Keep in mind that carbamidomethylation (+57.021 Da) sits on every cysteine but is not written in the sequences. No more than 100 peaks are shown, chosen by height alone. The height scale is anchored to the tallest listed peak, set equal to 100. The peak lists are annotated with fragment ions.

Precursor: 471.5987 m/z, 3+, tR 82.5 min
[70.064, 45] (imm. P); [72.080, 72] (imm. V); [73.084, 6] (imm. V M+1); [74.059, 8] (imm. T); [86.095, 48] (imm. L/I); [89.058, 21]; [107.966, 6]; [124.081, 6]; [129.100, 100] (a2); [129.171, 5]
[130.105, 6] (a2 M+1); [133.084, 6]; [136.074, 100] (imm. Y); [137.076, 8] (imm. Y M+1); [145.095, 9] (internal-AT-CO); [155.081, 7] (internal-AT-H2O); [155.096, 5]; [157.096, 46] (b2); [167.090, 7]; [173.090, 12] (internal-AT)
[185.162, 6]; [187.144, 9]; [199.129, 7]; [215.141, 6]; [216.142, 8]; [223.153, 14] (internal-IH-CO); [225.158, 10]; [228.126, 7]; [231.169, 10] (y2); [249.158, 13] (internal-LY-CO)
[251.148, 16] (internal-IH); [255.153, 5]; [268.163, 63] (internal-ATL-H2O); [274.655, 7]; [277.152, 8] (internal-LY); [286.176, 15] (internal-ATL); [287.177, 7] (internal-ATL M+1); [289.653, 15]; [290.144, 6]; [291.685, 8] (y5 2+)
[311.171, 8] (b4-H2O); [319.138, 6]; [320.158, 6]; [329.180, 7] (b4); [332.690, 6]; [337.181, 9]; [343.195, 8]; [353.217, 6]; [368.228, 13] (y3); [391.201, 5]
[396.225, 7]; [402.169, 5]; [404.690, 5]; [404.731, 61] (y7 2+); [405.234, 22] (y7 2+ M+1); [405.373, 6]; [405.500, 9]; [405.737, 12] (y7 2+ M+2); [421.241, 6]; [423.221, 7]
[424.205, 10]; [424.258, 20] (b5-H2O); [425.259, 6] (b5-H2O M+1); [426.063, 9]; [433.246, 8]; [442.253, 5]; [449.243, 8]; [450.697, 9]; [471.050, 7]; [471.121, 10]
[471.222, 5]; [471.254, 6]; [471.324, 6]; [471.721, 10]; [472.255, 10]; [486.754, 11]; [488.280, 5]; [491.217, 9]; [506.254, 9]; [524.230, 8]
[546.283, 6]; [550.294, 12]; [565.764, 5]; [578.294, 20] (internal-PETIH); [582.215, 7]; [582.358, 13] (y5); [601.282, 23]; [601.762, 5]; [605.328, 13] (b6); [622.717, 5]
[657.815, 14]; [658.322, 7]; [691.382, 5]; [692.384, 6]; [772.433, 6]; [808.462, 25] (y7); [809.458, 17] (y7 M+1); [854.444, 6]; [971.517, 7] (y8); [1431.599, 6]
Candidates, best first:
#1 GVATLYPETIHIV: 0.99
Modifications: none
Molecular formula: C66H105N15O19
Monoisotopic mass: 1411.7711 Da
Mass error: +2.2 ppm
Backbone bonds with an ion: 7 of 12
From protein: C4-dicarboxylate ABC transporter substrate-binding protein (imp, I3R8S8)
Protein's organism: Haloferax mediterranei
Precursor neutral mass: 1411.774 Da

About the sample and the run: The origin of the sample is Haloferax mediterranei ATCC 33500. Sample conditions: strain: R-4 (ATCC 33500); material: membrane fraction (detergent micelles); genotype: wild type; treatment: anaerobic with 50 mM nitrate (denitrifying); time: 6 days anaerobic incubation; medium: 20% salt water with 0.5% yeast extract; extract: Triton X-100 solubilised membrane proteins; method: reversed-phase peptide LC, positive ESI QTOF, Auto MS/MS. Peptides were generated by digestion with trypsin. MS2 fragmentation method: CID.